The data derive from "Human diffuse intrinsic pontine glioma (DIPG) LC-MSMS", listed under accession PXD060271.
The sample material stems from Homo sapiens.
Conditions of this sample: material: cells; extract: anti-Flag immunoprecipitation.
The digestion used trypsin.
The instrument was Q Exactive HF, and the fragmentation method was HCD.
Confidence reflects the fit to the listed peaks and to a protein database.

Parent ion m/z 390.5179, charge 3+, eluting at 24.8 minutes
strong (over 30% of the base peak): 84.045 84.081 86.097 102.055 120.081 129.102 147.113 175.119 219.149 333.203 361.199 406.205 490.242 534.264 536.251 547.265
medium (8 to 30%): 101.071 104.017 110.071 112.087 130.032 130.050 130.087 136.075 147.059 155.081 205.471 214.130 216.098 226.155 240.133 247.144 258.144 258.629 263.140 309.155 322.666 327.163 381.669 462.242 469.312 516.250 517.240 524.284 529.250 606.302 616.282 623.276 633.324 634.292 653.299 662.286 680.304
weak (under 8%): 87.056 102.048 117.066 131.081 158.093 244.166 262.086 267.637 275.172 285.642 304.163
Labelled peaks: 147.113 y(1); 275.172 y(2); 536.251 y(4); 680.304 y(6); 214.130 b(2); 361.199 b(3); 490.242 b(4); 547.265 b(5); 634.292 b(6); 129.102 y(1)-H2O; 130.087 y(1)-NH3; 258.144 y(2)-NH3; 529.250 b(5)-H2O; 616.282 b(6)-H2O; 333.203 a(3); 606.302 a(6); 84.045 imm(E-H2O); 84.081 imm(K-NH3); 101.071 imm(Q); 102.055 imm(E); 112.087 imm(R-NH3); 120.081 imm(F)
Leading candidate: RGFEGSC(pam)SQK, probability 75%